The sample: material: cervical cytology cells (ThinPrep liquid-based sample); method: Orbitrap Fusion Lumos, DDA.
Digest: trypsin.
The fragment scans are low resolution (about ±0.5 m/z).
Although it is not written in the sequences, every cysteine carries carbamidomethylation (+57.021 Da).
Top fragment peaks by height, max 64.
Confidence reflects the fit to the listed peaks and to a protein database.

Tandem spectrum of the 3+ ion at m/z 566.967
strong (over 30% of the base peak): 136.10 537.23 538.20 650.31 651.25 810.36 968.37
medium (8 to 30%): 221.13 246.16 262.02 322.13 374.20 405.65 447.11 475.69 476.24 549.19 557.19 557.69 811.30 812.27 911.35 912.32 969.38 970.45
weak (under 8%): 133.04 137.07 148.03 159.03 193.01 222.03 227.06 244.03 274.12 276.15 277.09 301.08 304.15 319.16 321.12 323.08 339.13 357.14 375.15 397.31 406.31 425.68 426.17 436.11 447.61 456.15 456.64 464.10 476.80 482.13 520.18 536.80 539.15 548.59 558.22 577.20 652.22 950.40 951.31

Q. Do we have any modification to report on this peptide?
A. None to report.

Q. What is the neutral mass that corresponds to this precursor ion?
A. By the relation M = (m/z − 1.00728) × 3, M is 1697.879 Da.

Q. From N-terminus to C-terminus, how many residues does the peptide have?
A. The peptide has 14 residues.

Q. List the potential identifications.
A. {"FIIYSIRGDVCDLK": "90%"}

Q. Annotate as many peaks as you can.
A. 136.10 = imm. Y, 374.20 = b3+, 447.11 = b7++, 475.69 = b8++, 537.23 = b4+, 538.20 = b4+ iso1, 950.40 = b8+, 951.31 = b8+ iso1

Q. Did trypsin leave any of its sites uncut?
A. Yes: after R7 (1 in all).

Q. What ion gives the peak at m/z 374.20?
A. m/z 374.20: b3+, the first 3 residues (FII), charge 1+.